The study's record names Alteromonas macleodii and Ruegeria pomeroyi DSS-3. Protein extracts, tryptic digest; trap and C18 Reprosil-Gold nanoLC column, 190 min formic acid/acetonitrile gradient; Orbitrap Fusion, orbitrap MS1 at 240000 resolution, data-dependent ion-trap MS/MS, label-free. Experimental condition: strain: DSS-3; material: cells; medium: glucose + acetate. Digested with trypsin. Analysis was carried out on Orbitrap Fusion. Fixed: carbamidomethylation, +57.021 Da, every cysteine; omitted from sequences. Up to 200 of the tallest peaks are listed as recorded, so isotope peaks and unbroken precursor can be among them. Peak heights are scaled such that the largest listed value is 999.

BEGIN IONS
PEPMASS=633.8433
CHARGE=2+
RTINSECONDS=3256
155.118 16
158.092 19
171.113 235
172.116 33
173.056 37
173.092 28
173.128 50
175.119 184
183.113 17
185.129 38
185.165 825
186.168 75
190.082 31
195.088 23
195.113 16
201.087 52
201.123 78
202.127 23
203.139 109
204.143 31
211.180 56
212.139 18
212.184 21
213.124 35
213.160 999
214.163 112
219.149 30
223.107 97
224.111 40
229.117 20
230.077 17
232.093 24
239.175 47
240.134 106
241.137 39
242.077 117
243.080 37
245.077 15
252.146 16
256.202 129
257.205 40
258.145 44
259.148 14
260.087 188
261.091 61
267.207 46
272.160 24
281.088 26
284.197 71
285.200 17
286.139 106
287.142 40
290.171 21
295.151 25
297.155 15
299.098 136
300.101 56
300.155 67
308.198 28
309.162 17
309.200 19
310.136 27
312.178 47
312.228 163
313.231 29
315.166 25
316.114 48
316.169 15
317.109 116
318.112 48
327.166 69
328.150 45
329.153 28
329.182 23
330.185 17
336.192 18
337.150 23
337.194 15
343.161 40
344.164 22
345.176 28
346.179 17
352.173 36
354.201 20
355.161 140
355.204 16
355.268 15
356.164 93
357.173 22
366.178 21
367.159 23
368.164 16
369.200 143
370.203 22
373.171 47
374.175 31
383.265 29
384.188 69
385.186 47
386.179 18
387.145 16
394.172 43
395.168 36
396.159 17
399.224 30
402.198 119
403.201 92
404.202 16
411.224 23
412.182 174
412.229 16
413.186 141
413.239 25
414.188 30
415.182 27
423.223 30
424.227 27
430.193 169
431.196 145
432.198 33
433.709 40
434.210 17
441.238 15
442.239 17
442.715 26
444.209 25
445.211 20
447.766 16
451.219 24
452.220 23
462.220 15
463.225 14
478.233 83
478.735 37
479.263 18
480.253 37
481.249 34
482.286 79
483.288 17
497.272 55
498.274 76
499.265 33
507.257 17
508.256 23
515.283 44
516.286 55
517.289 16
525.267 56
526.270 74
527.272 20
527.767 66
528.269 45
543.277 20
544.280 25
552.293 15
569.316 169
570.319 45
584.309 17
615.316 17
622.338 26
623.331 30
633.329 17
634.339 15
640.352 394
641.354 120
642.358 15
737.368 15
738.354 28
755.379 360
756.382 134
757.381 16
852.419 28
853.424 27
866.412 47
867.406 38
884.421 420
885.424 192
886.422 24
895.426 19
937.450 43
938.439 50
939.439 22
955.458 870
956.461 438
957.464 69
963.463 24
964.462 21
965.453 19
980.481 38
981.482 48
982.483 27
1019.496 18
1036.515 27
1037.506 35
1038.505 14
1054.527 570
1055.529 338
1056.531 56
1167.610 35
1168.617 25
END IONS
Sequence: VLVAEDASLGHR
Chance of being right: 99%
PTMs: none
Calculated monoisotopic mass: 1265.6728 Da
Error: -0.6 ppm
Intensity explained: 63%
Bonds covered: 11 of 11
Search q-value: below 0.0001
Protein: Electron transfer flavoprotein subunit alpha (etfA, Q5LVI2)
Protein positions: 57-68
Organism: Ruegeria pomeroyi
Residues whose order the peaks leave open: none
Peak annotations:
* 175.12 = y1
* 312.18 = y2
* 369.20 = y3
* 482.29 = y4
* 569.32 = y5
* 640.35 = y6
* 755.38 = y7
* 884.42 = y8
* 442.72 = y8^2
* 955.46 = y9
* 478.23 = y9^2
* 1054.53 = y10
* 527.77 = y10^2
* 1167.61 = y11
* 584.31 = y11^2
* 213.16 = b2
* 312.23 = b3
* 383.27 = b4
* 158.09 = y1-17
* 295.15 = y2-17
* 352.17 = y3-17
* 552.29 = y5-17
* 622.34 = y6-18
* 623.33 = y6-17
* 737.37 = y7-18
* 738.35 = y7-17
* 866.41 = y8-18
* 433.71 = y8-18^2
* 937.45 = y9-18
* 938.44 = y9-17
* 1036.52 = y10-18
* 1037.51 = y10-17
* 185.17 = a2
* 355.27 = a4
* 171.11 = int VA
* 173.09 = int AE-28
* 173.13 = int SL-28
* 183.11 = int SL-18
* 195.09 = int GH
* 201.09 = int AE
* 201.12 = int SL
* 240.13 = int SLG-18
* 245.08 = int ED
* 258.15 = int SLG
* 272.16 = int ASL
* 284.20 = int LVA
* 300.16 = int VAE
* 316.11 = int AED
* 329.18 = int ASLG
* 413.24 = int LVAE
* 415.18 = int VAED
* 172.12 = int VA iso1
* 186.17 = a2 iso1
* 202.13 = int SL iso1
* 214.16 = b2 iso1
* 241.14 = int SLG-18 iso1
* 259.15 = int SLG iso1
* 285.20 = int LVA iso1
* 313.23 = b3 iso1
* 370.20 = y3 iso1
* 434.21 = y8-18^2 iso1
* 478.74 = y9^2 iso1
* 483.29 = y4 iso1
* 528.27 = y10^2 iso1
* 570.32 = y5 iso1
* 641.35 = y6 iso1
* 642.36 = y6 iso2
* 756.38 = y7 iso1
* 757.38 = y7 iso2
* 885.42 = y8 iso1
* 886.42 = y8 iso2
* 939.44 = y9-17 iso1
* 956.46 = y9 iso1
* 957.46 = y9 iso2
* 1038.51 = y10-17 iso1
* 1055.53 = y10 iso1
* 1056.53 = y10 iso2
* 1168.62 = y11 iso1